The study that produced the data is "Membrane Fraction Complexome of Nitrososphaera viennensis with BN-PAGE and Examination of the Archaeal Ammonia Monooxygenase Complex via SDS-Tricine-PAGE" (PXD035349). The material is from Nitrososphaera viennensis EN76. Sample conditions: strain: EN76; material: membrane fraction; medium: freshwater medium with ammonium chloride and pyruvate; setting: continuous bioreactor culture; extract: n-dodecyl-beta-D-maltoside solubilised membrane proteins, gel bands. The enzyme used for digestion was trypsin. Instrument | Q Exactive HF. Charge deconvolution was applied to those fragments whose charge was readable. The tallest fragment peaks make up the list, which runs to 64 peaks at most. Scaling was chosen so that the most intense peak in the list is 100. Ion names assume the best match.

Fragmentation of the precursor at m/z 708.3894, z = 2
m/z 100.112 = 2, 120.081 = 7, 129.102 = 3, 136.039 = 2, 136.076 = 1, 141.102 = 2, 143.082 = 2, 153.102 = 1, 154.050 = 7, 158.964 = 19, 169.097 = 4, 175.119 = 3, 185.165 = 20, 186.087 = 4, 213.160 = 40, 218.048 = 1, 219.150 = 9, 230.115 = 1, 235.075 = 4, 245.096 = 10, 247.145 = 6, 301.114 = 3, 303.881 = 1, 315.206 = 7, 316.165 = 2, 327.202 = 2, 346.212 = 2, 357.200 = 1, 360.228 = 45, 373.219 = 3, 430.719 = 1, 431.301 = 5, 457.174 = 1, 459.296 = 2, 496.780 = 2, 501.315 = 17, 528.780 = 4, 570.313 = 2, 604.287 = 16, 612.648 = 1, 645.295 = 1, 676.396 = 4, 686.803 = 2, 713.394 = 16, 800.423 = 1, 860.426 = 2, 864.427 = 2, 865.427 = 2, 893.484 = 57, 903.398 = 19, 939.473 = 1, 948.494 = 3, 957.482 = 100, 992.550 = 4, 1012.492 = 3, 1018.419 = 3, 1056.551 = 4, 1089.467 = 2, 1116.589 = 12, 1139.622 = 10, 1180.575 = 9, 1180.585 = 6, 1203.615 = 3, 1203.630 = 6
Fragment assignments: 175.119 = y1, 373.219 = y3, 501.315 = y4, 713.394 = y6, 357.200 = y6++, 860.426 = y7, 430.719 = y7++, 957.482 = y8, 1056.551 = y9, 528.780 = y9++, 1203.615 = y10, 213.160 = b2, 360.228 = b3, 459.296 = b4, 893.484 = y8-CH4SO, 939.473 = y8-H2O, 992.550 = y9-CH4SO, 496.780 = y9-CH4SO++, 1139.622 = y10-CH4SO, 185.165 = a2, 431.301 = a4, 219.150 = int VF-CO, 245.096 = int PM(ox), 247.145 = int VF, 327.202 = int KPT, 346.212 = int VFV, 457.174 = int PM(ox)PD, 120.081 = Imm-F
Interpretation: IVFVPM(ox)PDKPTR
Match confidence: confident
Competing matches: n/a
Modifications: oxidation on M6
Monoisotopic mass: 1414.7643 Da
Backbone bonds with an ion: 8 of 11
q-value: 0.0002
Organism: Nitrososphaera viennensis
Order taken from the database: I1-V2, P7-D8, P10-T11